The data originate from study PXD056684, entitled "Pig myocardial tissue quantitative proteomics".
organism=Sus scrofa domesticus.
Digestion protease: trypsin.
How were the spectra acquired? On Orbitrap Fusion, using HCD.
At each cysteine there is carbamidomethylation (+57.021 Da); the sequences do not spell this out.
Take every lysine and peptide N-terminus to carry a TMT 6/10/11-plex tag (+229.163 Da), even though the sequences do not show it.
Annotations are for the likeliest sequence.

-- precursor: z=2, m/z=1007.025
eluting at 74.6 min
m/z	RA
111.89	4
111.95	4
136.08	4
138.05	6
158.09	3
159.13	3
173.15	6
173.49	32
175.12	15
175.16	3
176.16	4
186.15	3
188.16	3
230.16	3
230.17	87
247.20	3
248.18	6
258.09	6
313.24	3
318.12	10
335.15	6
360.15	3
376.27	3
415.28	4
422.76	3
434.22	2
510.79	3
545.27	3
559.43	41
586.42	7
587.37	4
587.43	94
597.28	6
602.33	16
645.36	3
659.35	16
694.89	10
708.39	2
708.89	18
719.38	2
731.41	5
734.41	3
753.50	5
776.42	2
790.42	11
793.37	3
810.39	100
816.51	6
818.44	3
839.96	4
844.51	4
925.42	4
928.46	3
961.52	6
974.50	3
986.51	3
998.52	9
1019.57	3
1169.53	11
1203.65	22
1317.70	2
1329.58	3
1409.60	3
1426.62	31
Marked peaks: 136.08 immonium Y, 158.09 y1-NH3, 175.12 y1, 230.17 tag ion, 258.09 int PC, 318.12 y2-NH3, 335.15 y2, 360.15 int PFD, 434.22 y3, 559.43 a1, 587.43 b1, 597.28 y4, 602.33 b6²⁺, 659.35 b8²⁺, 708.89 b9²⁺, 790.42 b10²⁺, 793.37 y7-NH3, 810.39 y7, 816.51 a3, 839.96 b11²⁺, 844.51 b3, 925.42 y8, 998.52 precursor-NH3²⁺, 1169.53 y10, 1203.65 b6, 1317.70 b8, 1329.58 y11, 1409.60 y12-NH3, 1426.62 y12
Putative IDs:
1. KPCPFDGGVYVCR	99%
Molecular formula: C84[13C]8H143N21[15N]2O23S2 | Monoisotopic mass: 2012.0378 Da | Share of listed intensity explained: 77% | Cleavages seen: 10 of 12 | Order not fixed by the main ion series: P4-F5